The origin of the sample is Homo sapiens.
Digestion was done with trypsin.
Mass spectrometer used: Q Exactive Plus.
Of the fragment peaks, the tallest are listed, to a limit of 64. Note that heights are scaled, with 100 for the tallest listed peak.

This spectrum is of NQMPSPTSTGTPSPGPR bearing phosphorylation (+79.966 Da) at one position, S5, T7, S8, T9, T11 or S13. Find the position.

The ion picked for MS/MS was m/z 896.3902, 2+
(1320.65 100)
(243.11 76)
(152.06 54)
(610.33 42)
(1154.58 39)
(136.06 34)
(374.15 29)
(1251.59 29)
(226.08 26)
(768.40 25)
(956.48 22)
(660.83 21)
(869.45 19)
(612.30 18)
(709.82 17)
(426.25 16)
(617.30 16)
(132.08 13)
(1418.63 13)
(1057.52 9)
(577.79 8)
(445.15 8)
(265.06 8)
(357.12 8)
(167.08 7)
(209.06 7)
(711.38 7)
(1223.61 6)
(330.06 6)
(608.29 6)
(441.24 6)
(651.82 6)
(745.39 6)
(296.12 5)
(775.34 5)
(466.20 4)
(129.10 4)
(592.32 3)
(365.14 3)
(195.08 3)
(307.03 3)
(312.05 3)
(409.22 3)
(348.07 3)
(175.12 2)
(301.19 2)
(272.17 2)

The site turns out to be S5: NQMPS(ph)PTSTGTPSPGPR. With the modification on S5 there is a fit to y12++ at 577.79, y11+ at 1057.52 and y12+ at 1154.58; with it on T7 there is not. The modification must be on S5, not on S8, to fit y10+ at 956.48, y11+ at 1057.52 and y12+ at 1154.58. y9+ at 869.45, y10+ at 956.48 and y12+ at 1154.58 can be matched with the modification on S5, but not with it on T9.

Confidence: very high, 99%
Assignments:
175.12,y1+
226.08,b2-NH3+
243.11,b2+
265.06,int PS(ph)
272.17,y2+
357.12,b3-NH3+
374.15,b3+
409.22,y4-NH3+
426.25,y4+
577.79,y12++
592.32,y6-H2O+
610.33,y6+
612.30,y13-H3PO4++
660.83,y14-H3PO4++
709.82,y14++
711.38,y7+
768.40,y8+
775.34,y15++
869.45,y9+
956.48,y10+
1057.52,y11+
1154.58,y12+
1223.61,y13-H3PO4+
1320.65,y14-H3PO4+
1418.63,y14+